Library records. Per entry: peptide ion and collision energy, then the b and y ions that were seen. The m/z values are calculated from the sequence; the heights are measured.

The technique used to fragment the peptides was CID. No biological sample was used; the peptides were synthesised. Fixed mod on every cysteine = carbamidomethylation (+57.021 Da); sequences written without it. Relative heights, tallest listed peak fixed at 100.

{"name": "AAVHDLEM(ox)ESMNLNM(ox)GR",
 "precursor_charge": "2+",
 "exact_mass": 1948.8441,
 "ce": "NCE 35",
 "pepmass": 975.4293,
 "moz": [379.176, 379.209, 442.203, 493.219, 494.236, 534.234, 550.240, 606.303, 607.320, 720.346, 729.324, 736.362, 786.329, 786.345, 851.386, 854.858, 883.398, 888.373, 904.392, 938.418, 1012.440, 1067.461, 1099.472, 1214.496, 1230.513, 1343.539, 1344.556, 1456.623, 1457.640, 1571.650, 1571.683, 1708.709, 1718.718, 1775.740],
 "h": [18.6, 18.6, 0.9, 24.0, 35.1, 1.2, 0.6, 14.9, 29.6, 36.5, 1.2, 40.1, 2.5, 2.5, 22.1, 100.0, 20.9, 2.0, 34.4, 46.5, 37.4, 23.9, 12.9, 36.5, 15.4, 32.3, 36.7, 26.8, 46.0, 30.6, 30.6, 1.7, 6.2, 4.6],
 "ion": ["y3", "b4", "b8++", "y4", "b5", "y9++", "b10++", "y5", "b6", "y6", "b13++", "b7", "y13++", "b14++", "y7", "y14++", "b8", "b16++", "y15++", "y8", "b9", "y9", "b10", "y10", "b11", "y11", "b12", "y12", "b13", "y13", "b14", "y14", "b15", "b16"]}

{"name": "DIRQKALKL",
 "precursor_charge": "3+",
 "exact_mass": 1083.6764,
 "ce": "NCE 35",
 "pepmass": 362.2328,
 "moz": [132.102, 187.144, 193.113, 222.663, 229.118, 257.143, 260.197, 286.710, 321.190, 350.739, 356.709, 373.281, 385.219, 413.251, 428.790, 444.318, 477.298, 485.332, 513.278, 572.413, 641.373, 712.410, 825.494],
 "h": [9.5, 0.2, 0.2, 3.6, 5.3, 1.3, 4.1, 3.5, 5.3, 21.2, 100.0, 6.3, 1.6, 12.3, 39.5, 16.0, 74.6, 9.9, 5.2, 1.0, 2.6, 0.3, 2.8],
 "ion": ["y1", "y3++", "b3++", "y4++", "b2", "b4++", "y2", "y5++", "b5++", "y6++", "b6++", "y3", "b3", "b7++", "y7++", "y4", "b8++", "y8++", "b4", "y5", "b5", "b6", "b7"]}

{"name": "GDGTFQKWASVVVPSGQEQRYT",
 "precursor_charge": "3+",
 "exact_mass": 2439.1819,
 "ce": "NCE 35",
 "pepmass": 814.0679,
 "moz": [230.077, 283.129, 284.148, 331.125, 367.677, 439.230, 441.209, 460.717, 478.193, 496.235, 533.252, 539.751, 567.289, 582.786, 589.285, 606.252, 632.320, 638.820, 681.854, 688.354, 696.331, 725.370, 734.347, 736.880, 760.889, 780.396, 824.390, 853.928, 872.936, 881.411, 920.426, 937.458, 968.443, 991.463, 1001.487, 1055.539, 1065.496, 1078.495, 1079.537, 1106.063, 1134.574, 1161.069, 1164.564, 1177.564, 1263.633, 1276.632, 1362.701, 1375.700, 1449.733, 1472.753, 1520.770, 1559.785],
 "h": [0.2, 1.8, 0.7, 0.7, 0.5, 3.8, 0.8, 1.0, 1.0, 0.7, 38.0, 1.0, 4.8, 8.8, 14.4, 3.4, 2.9, 46.6, 2.9, 45.4, 6.0, 3.2, 6.1, 8.2, 3.2, 7.4, 3.1, 1.2, 1.7, 5.6, 2.7, 7.2, 5.4, 3.8, 8.5, 1.4, 100.0, 2.5, 29.6, 1.6, 0.7, 3.6, 15.7, 4.2, 2.3, 6.3, 0.2, 18.9, 0.1, 0.1, 0.1, 0.2],
 "ion": ["b3", "y2", "y4++", "b4", "b7++", "y3", "y7++", "b8++", "b5", "b9++", "y9++", "b10++", "y4", "y10++", "b11++", "b6", "y11++", "b12++", "y12++", "b13++", "y5", "y13++", "b7", "b14++", "y14++", "b15++", "y6", "y15++", "b17++", "y7", "b8", "b18++", "y8", "b9", "b19++", "y18++", "y9", "b10", "b20++", "y19++", "y20++", "b21++", "y10", "b11", "y11", "b12", "y12", "b13", "y13", "b14", "y14", "b15"]}

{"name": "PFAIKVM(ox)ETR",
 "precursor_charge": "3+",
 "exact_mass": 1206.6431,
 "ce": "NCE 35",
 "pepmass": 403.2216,
 "moz": [175.119, 203.108, 245.128, 276.167, 279.176, 316.166, 326.160, 328.710, 390.208, 429.250, 446.750, 466.749, 482.268, 517.273, 552.245, 555.802, 557.345, 651.313, 656.413, 779.408, 892.492, 932.491],
 "h": [1.0, 0.1, 15.1, 13.6, 0.3, 5.5, 2.9, 1.8, 12.7, 2.3, 15.5, 3.7, 100.0, 0.4, 4.4, 97.9, 1.8, 6.3, 0.1, 2.5, 0.2, 0.1],
 "ion": ["y1", "y3++", "b2", "y2", "b5++", "b3", "y5++", "b6++", "y6++", "b4", "y7++", "b8++", "y8++", "b9++", "y4", "y9++", "b5", "y5", "b6", "y6", "y7", "b8"]}

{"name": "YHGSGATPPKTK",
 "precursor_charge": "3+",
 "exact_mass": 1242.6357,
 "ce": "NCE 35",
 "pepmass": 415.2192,
 "moz": [147.113, 188.631, 223.095, 237.158, 248.160, 251.606, 285.684, 287.124, 301.130, 336.208, 337.648, 358.151, 376.255, 386.175, 400.237, 434.701, 443.753, 445.183, 472.264, 473.308, 498.749, 502.204, 540.793, 549.272, 570.361, 573.242, 671.409, 674.289, 742.446, 996.490],
 "h": [1.1, 0.1, 0.5, 0.3, 1.9, 1.2, 84.7, 5.8, 54.1, 12.1, 23.4, 1.5, 5.0, 5.8, 6.0, 1.3, 3.1, 1.2, 100.0, 46.6, 1.0, 2.1, 22.1, 9.1, 91.4, 38.5, 3.9, 34.0, 0.1, 0.3],
 "ion": ["y1", "y3++", "b4++", "y4++", "y2", "b5++", "y5++", "b6++", "b2", "y6++", "b7++", "b3", "y3", "b8++", "y8++", "b9++", "y9++", "b4", "y10++", "y4", "b10++", "b5", "y11++", "b11++", "y5", "b6", "y6", "b7", "y7", "b10"]}

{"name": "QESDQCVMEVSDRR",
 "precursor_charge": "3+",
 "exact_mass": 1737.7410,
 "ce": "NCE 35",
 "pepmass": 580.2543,
 "moz": [166.114, 175.119, 258.108, 267.143, 316.677, 331.220, 345.140, 381.199, 446.247, 446.719, 460.167, 496.253, 533.279, 576.268, 632.347, 640.298, 697.811, 741.327, 761.390, 805.849, 847.325, 892.431, 978.366, 1151.530, 1408.536],
 "h": [17.7, 2.8, 2.5, 2.2, 9.6, 12.4, 0.6, 11.6, 1.1, 31.3, 6.0, 21.8, 1.8, 2.6, 11.3, 74.0, 38.2, 100.0, 1.0, 7.2, 0.2, 0.2, 0.6, 0.8, 3.2],
 "ion": ["y2++", "y1", "b2", "y4++", "y5++", "y2", "b3", "y6++", "y3", "y7++", "b4", "y8++", "y4", "y9++", "y5", "y10++", "y11++", "y12++", "y6", "y13++", "b7", "y7", "b8", "y9", "b12"]}

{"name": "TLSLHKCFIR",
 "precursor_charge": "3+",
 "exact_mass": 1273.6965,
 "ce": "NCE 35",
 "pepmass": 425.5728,
 "moz": [175.119, 215.139, 218.139, 288.203, 298.155, 302.171, 362.202, 415.255, 420.723, 430.732, 435.271, 487.274, 494.258, 530.790, 550.800, 552.314, 587.332, 595.302, 680.409, 723.397, 860.456, 973.540],
 "h": [2.1, 8.7, 0.1, 0.4, 0.9, 0.9, 5.9, 1.7, 0.8, 4.1, 1.3, 5.5, 0.9, 100.0, 0.7, 1.4, 9.2, 3.6, 0.5, 1.0, 0.2, 0.1],
 "ion": ["y1", "b2", "y3++", "y2", "y4++", "b3", "y5++", "b4", "b7++", "y6++", "y3", "y7++", "b8++", "y8++", "b9++", "b5", "y9++", "y4", "b6", "y5", "y6", "y7"]}

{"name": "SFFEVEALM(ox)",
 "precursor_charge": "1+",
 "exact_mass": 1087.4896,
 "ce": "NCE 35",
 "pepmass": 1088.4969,
 "moz": [350.174, 382.176, 479.217, 511.219, 578.285, 610.287, 707.328, 739.330, 810.367, 854.396, 923.451, 1001.465],
 "h": [0.7, 0.7, 5.8, 3.4, 3.4, 6.9, 2.0, 14.2, 60.4, 4.6, 100.0, 0.1],
 "ion": ["y3", "b3", "y4", "b4", "y5", "b5", "y6", "b6", "b7", "y7", "b8", "y8"]}

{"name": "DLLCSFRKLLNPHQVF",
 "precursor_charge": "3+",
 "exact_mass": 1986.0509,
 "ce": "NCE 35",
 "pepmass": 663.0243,
 "moz": [229.118, 265.155, 314.166, 342.202, 371.188, 393.213, 446.721, 484.272, 502.233, 510.768, 530.272, 548.319, 567.310, 589.265, 623.852, 626.370, 627.325, 680.874, 699.904, 729.400, 736.333, 741.368, 743.420, 797.930, 823.435, 854.452, 861.959, 879.977, 892.435, 911.493, 936.519, 967.536, 1020.530, 1095.631, 1133.614, 1246.698, 1251.732, 1594.852],
 "h": [9.4, 9.3, 4.1, 4.0, 2.0, 4.9, 1.5, 6.2, 3.2, 4.2, 8.4, 9.1, 15.0, 18.4, 12.1, 17.5, 27.3, 7.3, 3.1, 7.7, 0.6, 14.1, 16.9, 100.0, 39.1, 13.1, 91.0, 45.1, 3.8, 38.1, 1.4, 3.1, 4.3, 0.9, 0.5, 0.2, 0.2, 0.6],
 "ion": ["b2", "y2", "y5++", "b3", "y6++", "y3", "b7++", "y8++", "b4", "b8++", "y4", "y9++", "b9++", "b5", "b10++", "y10++", "y5", "b11++", "y11++", "b12++", "b6", "y6", "y12++", "b13++", "y13++", "y7", "b14++", "y14++", "b7", "b15++", "y15++", "y8", "b8", "y9", "b9", "b10", "y10", "b13"]}

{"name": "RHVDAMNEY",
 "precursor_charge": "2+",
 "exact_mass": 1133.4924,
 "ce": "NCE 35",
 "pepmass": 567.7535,
 "moz": [182.081, 254.635, 290.154, 294.167, 311.124, 355.674, 393.236, 412.695, 425.167, 477.217, 489.703, 508.263, 556.207, 579.300, 627.244, 710.340, 742.271, 824.383, 841.340, 953.426, 978.399],
 "h": [2.3, 0.1, 0.5, 4.7, 2.6, 0.8, 10.2, 18.0, 5.3, 100.0, 0.1, 7.7, 3.1, 8.7, 2.1, 23.9, 2.7, 19.2, 1.6, 7.5, 0.1],
 "ion": ["y1", "b4++", "b5++", "b2", "y2", "b6++", "b3", "b7++", "y3", "b8++", "y8++", "b4", "y4", "b5", "y5", "b6", "y6", "b7", "y7", "b8", "y8"]}

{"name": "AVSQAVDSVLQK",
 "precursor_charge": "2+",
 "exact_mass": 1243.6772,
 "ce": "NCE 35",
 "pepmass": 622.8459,
 "moz": [258.145, 275.171, 345.195, 386.203, 388.255, 430.248, 457.241, 487.324, 494.277, 537.793, 556.309, 574.356, 587.327, 671.336, 689.383, 758.368, 788.451, 857.436, 859.488, 970.520, 987.547, 1074.579, 1098.579],
 "h": [5.2, 6.6, 0.1, 7.1, 19.8, 0.6, 22.0, 12.1, 5.6, 100.0, 21.9, 18.2, 1.3, 11.3, 55.8, 8.0, 55.4, 11.8, 40.7, 14.5, 7.2, 24.4, 18.8],
 "ion": ["b3", "y2", "y6++", "b4", "y3", "y8++", "b5", "y4", "y9++", "y10++", "b6", "y5", "y11++", "b7", "y6", "b8", "y7", "b9", "y8", "b10", "y9", "y10", "b11"]}

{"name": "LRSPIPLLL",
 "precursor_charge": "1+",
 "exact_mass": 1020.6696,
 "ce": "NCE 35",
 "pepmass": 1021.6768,
 "moz": [357.224, 358.270, 454.277, 455.323, 567.361, 568.407, 664.414, 665.460, 752.492, 777.498, 890.582, 908.593],
 "h": [5.2, 0.4, 1.3, 25.4, 11.2, 1.9, 2.6, 4.8, 5.4, 14.9, 52.4, 100.0],
 "ion": ["b3", "y3", "b4", "y4", "b5", "y5", "b6", "y6", "y7", "b7", "b8", "y8"]}

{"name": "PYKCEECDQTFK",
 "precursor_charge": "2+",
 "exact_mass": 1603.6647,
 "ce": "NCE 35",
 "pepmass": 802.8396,
 "moz": [261.123, 294.181, 389.218, 395.229, 404.171, 484.186, 523.287, 541.700, 549.249, 605.729, 608.734, 638.314, 656.253, 672.782, 678.292, 729.787, 754.313, 798.345, 807.334, 927.388, 967.365, 1056.430, 1082.392, 1210.450, 1216.461, 1311.498, 1344.556, 1458.566, 1507.619],
 "h": [7.0, 6.8, 13.0, 8.2, 1.8, 0.3, 30.7, 0.6, 10.6, 0.7, 4.2, 10.2, 2.5, 100.0, 13.3, 6.6, 39.8, 0.5, 3.0, 30.5, 7.2, 31.6, 46.3, 10.3, 88.7, 10.0, 16.4, 6.9, 1.8],
 "ion": ["b2", "y2", "b3", "y3", "b6++", "b7++", "y4", "b8++", "b4", "b9++", "y9++", "y5", "b10++", "y10++", "b5", "b11++", "y11++", "y6", "b6", "y7", "b7", "y8", "b8", "b9", "y9", "b10", "y10", "b11", "y11"]}

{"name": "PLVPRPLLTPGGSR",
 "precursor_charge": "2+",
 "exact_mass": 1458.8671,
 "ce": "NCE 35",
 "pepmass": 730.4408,
 "moz": [211.144, 262.151, 310.213, 319.172, 344.193, 376.194, 387.255, 407.265, 449.261, 473.247, 494.321, 527.312, 563.366, 571.358, 574.294, 575.838, 625.372, 643.385, 660.419, 681.914, 687.378, 773.503, 800.462, 886.587, 897.515, 987.635, 1053.616, 1084.688, 1141.709, 1150.669, 1198.731, 1249.738, 1285.763, 1362.822],
 "h": [10.3, 1.3, 12.2, 1.3, 0.4, 2.0, 0.8, 2.1, 4.2, 19.7, 1.5, 2.4, 23.2, 1.1, 10.5, 52.2, 14.0, 2.3, 4.5, 4.0, 11.0, 4.0, 3.8, 15.9, 100.0, 38.9, 0.6, 0.4, 4.1, 4.1, 5.8, 0.2, 9.5, 0.2],
 "ion": ["b2", "y2", "b3", "y3", "y7++", "y4", "b7++", "b4", "y9++", "y5", "b9++", "y10++", "b5", "b11++", "y6", "y11++", "y12++", "b13++", "b6", "y13++", "y7", "b7", "y8", "b8", "y9", "b9", "y10", "b10", "b11", "y11", "b12", "y12", "b13", "y13"]}